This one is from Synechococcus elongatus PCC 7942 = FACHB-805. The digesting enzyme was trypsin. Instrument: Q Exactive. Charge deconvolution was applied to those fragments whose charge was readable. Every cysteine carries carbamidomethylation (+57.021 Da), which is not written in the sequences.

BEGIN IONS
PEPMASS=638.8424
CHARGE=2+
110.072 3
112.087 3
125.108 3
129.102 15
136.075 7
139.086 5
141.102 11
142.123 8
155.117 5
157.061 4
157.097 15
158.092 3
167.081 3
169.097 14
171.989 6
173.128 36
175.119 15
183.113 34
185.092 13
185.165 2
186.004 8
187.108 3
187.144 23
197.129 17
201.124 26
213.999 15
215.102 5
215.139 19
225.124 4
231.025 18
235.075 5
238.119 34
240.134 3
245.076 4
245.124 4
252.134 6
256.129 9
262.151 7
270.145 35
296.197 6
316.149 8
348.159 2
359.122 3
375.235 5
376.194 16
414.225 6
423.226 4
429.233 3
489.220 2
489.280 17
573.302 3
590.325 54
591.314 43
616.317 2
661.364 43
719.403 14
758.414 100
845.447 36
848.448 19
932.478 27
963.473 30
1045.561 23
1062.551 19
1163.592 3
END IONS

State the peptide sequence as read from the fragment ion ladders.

The 2+ precursor ion, m/z 638.8424, has neutral mass 1275.670 Da.

Reading from the C-terminal end, the y series starts at water plus a proton (19.018):
y1 175.119: +156.101 = R
y2 262.151: +87.032 = S
y3 375.235: +113.084 = L/I
y5 591.314: +216.079 = a gap that may be D + T, or E + S (this step gives no order)
y6 719.403: +128.089 = K
y7 848.448: +129.045 = E
y8 963.473: +115.025 = D
y9 1062.551: +99.078 = V
y10 1163.592: +101.041 = T
MH+ exceeds the last y ion by 113.09, corresponding to L/I

b series | from N-terminus | start H+ (1.007):
b2 215.139: +214.132 = a gap that may be L/I + T (this step gives no order)
b4 429.233: +214.094 = a gap that may be D + V (this step gives no order)

These steps get as far as LTVDEK[216.079]LSR, leaving the gaps open. I and L are not distinguished.

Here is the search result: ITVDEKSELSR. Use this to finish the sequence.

Gap 216.079 -> SE (216.075)
Calculated mass 1275.667 Da; observed 1275.670 Da.

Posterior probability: 99%
Assignments: 112.087 imm R-NH3; 158.092 y1-NH3; 175.119 y1; 187.144 a2; 197.129 b2-H2O; 215.139 b2; 245.124 y2-NH3; 262.151 y2; 296.197 b3-H2O; 316.149 int(TVD); 375.235 y3; 429.233 b4; 573.302 y5-H2O; 591.314 y5; 719.403 y6; 848.448 y7; 963.473 y8; 1062.551 y9; 1163.592 y10